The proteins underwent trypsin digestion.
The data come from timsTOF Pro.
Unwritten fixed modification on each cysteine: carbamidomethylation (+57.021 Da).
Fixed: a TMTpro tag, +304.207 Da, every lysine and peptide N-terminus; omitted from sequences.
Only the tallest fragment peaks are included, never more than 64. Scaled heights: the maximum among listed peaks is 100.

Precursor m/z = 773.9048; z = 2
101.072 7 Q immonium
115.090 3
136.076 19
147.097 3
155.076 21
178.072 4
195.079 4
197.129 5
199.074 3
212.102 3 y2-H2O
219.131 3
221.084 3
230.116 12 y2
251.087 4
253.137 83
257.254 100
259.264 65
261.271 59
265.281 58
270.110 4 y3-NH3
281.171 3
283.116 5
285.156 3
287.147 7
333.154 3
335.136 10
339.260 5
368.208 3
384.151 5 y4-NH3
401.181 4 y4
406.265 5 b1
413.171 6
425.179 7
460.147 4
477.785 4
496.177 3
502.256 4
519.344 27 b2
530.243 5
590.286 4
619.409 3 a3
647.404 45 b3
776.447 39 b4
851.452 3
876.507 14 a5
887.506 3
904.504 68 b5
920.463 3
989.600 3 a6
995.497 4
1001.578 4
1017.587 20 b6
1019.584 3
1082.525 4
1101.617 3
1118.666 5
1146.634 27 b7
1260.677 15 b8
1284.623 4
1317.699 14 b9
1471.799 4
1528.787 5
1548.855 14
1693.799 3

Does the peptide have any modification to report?
Nope.

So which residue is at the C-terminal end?
Residue: asparagine (N).

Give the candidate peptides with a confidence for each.
TLQEQLENGPN
Confidence in the match: confident

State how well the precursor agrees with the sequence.
Computed m/z 773.9052, giving -0.6 ppm error.

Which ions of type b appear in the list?
b1, b2, b3, b4, b5, b6, b7, b8 and b9.

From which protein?
Ribosome-binding protein 1 (I79_001876, G3GVX1), residues 879 to 889 (not unique: other genes encoding it, 2).

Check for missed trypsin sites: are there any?
Missed cleavages: none.